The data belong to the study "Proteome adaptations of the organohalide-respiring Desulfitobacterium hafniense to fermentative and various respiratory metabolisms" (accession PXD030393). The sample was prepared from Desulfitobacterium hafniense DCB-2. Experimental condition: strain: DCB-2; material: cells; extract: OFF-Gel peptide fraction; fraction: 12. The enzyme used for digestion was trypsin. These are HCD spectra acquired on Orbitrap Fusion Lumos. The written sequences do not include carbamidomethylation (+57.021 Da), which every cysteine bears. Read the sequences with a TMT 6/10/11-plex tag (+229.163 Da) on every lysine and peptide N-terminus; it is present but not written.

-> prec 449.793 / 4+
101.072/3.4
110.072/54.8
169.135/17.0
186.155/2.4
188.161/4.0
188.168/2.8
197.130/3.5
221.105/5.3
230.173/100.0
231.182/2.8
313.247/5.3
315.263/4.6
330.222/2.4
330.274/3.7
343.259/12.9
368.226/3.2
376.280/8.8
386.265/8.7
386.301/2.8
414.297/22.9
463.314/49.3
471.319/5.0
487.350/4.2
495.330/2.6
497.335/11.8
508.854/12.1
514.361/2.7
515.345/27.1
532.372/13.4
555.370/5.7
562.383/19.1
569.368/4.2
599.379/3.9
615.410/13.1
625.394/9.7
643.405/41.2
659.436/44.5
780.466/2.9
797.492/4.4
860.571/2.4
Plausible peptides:
1) LATQHKPVSK | 0.99
Modifications: only the fixed ones | Elemental formula: C73[13C]12H145N18[15N]3O20 | Calculated monoisotopic mass: 1795.1288 Da | Share of listed intensity explained: 86% | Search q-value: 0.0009 | Protein match: Acyl-CoA dehydrogenase domain protein (Dhaf_2863, B8FXG7) | Measured neutral mass: 1795.143 Da | Peptide ends: one end was not made by the enzyme
Fragment annotation: {"376.280": "y1", "463.314": "y2", "562.383": "y3", "659.436": "y4", "330.222": "y4^2", "508.854": "y5^2", "343.259": "b1", "414.297": "b2", "515.345": "b3", "643.405": "b4", "780.466": "b5", "569.368": "b6^2", "497.335": "b3-H2O", "625.394": "b4-H2O", "315.263": "a1", "386.301": "a2", "487.350": "a3", "615.410": "a4", "169.135": "internal PV-CO", "197.130": "internal PV", "495.330": "internal HK", "101.072": "immonium Q", "110.072": "immonium H", "230.173": "intact tag"}